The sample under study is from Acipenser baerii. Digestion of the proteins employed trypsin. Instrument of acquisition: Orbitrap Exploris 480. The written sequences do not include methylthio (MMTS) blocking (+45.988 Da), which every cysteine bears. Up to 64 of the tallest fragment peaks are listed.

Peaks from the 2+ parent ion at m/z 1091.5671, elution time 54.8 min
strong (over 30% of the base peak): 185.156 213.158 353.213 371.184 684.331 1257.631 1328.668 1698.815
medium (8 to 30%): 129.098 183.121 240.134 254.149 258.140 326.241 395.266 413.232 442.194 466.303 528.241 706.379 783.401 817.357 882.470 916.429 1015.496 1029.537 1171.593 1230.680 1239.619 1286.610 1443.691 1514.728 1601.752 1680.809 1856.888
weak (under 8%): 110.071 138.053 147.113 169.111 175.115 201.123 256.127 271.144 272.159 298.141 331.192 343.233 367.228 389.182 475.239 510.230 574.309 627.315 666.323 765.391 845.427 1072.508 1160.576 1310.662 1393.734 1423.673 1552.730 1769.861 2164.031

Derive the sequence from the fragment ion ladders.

Precursor m/z 1091.5671, charge 2+, neutral mass 2181.120 Da.

The y series goes from the C-terminus, and its starting value is water plus a proton (19.018):
y1 147.113: +128.095 = K
y? 528.241: +381.128 = residues left unassigned
y? 627.315: +99.074 = V
y? 684.331: +57.016 = G
y? 783.401: +99.070 = V
y? 882.470: +99.069 = V
y? 1029.537: +147.067 = F
y? 1160.576: +131.039 = M
y? 1257.631: +97.055 = P
y? 1328.668: +71.037 = A
y? 1443.691: +115.023 = D
y? 1514.728: +71.037 = A
y? 1601.752: +87.024 = S
y? 1698.815: +97.063 = P
y? 1769.861: +71.046 = A
y? 1856.888: +87.027 = S
Going from the last y ion to the whole peptide (MH+): 325.24 = residues left unassigned

The b ions, taken from the N-terminus, build up from a proton (1.007):
b2 213.158: +212.151 = maybe L/I + V; order not shown
b3 326.241: +113.083 = L/I

That gives <gap 212.151>LSAPSADAPMFVVGV<gap 381.128>K; these steps do not settle the rest. Any L could be I.

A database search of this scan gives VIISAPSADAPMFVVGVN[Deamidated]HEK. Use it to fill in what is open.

VI accounts for the 212.151 gap (calc. 212.152).
N[Deamidated]HE accounts for the 381.128 gap (calc. 381.128).
The whole peptide comes to 2181.114 Da, against 2181.120 measured.

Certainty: 0.95
Explained peaks:
y16 1698.815
y11 1257.631
b2 213.158
y6 684.331
y12 1328.668
y16-H2O 1680.809
y4 528.241
y7 783.401
y13 1443.691
b4-H2O 395.266
internal ISA-H2O 254.149
y8 882.470
internal PSADA 442.194
y11-H2O 1239.619
y9 1029.537
b3 326.241
y15 1601.752
b5-H2O 466.303
y14 1514.728
y18 1856.888
y6-H2O 666.323
y4-H2O 510.230
y12-H2O 1310.662
y5 627.315
internal IS 201.123
internal SAP 256.127
immonium H 110.071
y1 147.113
y17 1769.861
y7-H2O 765.391
internal PMFV 475.239
internal PMFVV 574.309
internal ISA 272.159
y10 1160.576